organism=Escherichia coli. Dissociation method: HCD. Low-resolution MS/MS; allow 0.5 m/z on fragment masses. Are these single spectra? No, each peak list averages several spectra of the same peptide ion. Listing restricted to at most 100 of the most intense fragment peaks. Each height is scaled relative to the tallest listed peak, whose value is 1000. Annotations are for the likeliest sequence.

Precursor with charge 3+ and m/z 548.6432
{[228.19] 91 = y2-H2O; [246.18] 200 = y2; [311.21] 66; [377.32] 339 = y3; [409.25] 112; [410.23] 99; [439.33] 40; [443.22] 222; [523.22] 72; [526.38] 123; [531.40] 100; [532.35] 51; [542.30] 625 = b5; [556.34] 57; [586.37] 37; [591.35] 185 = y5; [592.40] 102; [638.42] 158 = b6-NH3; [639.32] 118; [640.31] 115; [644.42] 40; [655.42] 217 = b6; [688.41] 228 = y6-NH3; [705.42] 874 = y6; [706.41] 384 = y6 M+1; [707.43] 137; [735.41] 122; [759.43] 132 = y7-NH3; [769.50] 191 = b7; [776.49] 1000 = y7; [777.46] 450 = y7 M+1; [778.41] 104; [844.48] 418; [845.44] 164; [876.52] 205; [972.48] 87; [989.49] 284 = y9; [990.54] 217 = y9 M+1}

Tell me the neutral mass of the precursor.
Neutral mass = 3 × (m/z − 1.00728) = 1642.908 Da.

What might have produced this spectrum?
IVTNNLNVANTLMVK
Match confidence: 0.99

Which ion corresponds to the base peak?
The ion y7 accounts for m/z 776.49: the last 7 residues (ANTLMVK), charge 1+.